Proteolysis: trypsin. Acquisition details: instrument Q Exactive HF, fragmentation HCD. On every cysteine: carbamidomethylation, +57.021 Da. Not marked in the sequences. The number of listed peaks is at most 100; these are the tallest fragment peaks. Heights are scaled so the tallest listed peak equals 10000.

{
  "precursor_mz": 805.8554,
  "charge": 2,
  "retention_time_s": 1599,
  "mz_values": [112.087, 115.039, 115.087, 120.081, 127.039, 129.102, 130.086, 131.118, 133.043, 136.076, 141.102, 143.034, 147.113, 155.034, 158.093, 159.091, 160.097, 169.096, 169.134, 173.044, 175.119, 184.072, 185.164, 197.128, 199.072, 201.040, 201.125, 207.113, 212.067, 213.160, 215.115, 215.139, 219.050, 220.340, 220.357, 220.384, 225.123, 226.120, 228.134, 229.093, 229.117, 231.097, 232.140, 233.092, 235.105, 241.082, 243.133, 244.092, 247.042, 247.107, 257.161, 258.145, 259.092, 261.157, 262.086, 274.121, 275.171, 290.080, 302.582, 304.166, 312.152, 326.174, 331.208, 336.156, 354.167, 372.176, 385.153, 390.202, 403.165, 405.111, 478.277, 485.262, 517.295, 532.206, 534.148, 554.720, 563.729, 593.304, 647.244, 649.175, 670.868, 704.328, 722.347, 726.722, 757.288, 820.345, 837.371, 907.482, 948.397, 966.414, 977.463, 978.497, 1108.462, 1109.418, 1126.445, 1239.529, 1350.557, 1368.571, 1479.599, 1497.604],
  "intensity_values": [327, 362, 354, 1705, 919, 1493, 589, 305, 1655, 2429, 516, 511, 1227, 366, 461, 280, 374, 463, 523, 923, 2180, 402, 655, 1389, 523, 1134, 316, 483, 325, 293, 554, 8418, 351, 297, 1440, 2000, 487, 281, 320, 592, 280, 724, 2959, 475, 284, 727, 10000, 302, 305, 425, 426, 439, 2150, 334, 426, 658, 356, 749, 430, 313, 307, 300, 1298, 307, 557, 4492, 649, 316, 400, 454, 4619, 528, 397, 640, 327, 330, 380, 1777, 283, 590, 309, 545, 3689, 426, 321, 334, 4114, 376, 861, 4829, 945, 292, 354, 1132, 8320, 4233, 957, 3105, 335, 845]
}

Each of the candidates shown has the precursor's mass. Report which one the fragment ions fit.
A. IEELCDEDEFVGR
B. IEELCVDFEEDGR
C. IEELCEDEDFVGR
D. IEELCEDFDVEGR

C, i.e. IEELCEDEDFVGR. b and y ions matched: 14 for A, 11 for B, 16 for C and 13 for D.

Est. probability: 0.99
Marked peaks:
y1 175.119
y2 232.140
y3 331.208
y4 478.277
y5 593.304
y6 722.347
y7 837.371
y8 966.414
y9 1126.445
y9 2+ 563.729
y10 1239.529
y11 1368.571
y12 1497.604
b2 243.133
b3 372.176
b4 485.262
y1-NH3 158.093
y2-NH3 215.115
y7-NH3 820.345
y8-H2O 948.397
y9-NH3 1109.418
y9-H2O 2+ 554.720
y11-H2O 1350.557
y12-H2O 1479.599
b2-H2O 225.123
b3-H2O 354.167
a2 215.139
int. EE-CO 231.097
int. EE-H2O 241.082
int. EE 259.092
int. CE-CO 262.086
int. LC 274.121
int. CE 290.080
int. FVG 304.166
int. ELC-H2O 385.153
int. ELC 403.165
int. EELC 532.206
int. CEDE 534.148
immonium R-NH3 112.087
immonium F 120.081
immonium C(cam) 133.043